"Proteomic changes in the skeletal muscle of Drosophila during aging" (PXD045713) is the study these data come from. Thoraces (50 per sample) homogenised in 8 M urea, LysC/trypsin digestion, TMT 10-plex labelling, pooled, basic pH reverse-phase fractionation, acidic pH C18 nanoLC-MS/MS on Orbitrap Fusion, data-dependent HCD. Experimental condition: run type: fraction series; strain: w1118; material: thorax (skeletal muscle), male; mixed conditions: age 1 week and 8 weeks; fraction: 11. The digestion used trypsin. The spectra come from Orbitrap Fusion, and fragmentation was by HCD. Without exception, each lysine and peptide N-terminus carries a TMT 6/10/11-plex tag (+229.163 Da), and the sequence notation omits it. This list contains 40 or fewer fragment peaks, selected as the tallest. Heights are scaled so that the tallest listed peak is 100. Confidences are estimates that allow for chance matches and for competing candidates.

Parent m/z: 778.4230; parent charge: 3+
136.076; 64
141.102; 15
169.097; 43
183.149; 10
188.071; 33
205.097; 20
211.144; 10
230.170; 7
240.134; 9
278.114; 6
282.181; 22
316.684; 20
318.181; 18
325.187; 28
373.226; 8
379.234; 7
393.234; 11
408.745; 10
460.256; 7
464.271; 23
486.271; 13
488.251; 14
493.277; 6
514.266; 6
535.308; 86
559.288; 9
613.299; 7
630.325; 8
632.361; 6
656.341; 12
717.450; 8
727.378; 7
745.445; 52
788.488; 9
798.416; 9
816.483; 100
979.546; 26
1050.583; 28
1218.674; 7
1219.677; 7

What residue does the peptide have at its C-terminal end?
Tryptophan [W].

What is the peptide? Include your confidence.
1. YAAPLAYAPAPLNYAAPALW [confident]

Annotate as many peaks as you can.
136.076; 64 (immonium Y)
141.102; 15 (AP-CO internal)
169.097; 43 (AP internal)
183.149; 10 (PL-CO internal)
188.071; 33 (none)
205.097; 20 (y1)
211.144; 10 (PL internal)
230.170; 7 (cleaved tag)
240.134; 9 (AAP internal)
278.114; 6 (NY internal)
282.181; 22 (APL internal)
316.684; 20 (none)
318.181; 18 (y2)
325.187; 28 (PLN internal)
373.226; 8 (none)
379.234; 7 (PAPL internal)
393.234; 11 (b1)
408.745; 10 (none)
460.256; 7 (none)
464.271; 23 (b2)
486.271; 13 (y4)
488.251; 14 (PLNY internal)
493.277; 6 (PAPLN internal)
514.266; 6 (none)
535.308; 86 (b3)
559.288; 9 (PLNYA internal)
613.299; 7 (none)
630.325; 8 (PLNYAA internal)
632.361; 6 (b4)
656.341; 12 (PAPLNY internal)
717.450; 8 (a5)
727.378; 7 (none)
745.445; 52 (b5)
788.488; 9 (a6)
798.416; 9 (none)
816.483; 100 (b6)
979.546; 26 (b7)
1050.583; 28 (b8)
1218.674; 7 (b10)
1219.677; 7 (b10 13C)

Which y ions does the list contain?
y1, y2 and y4.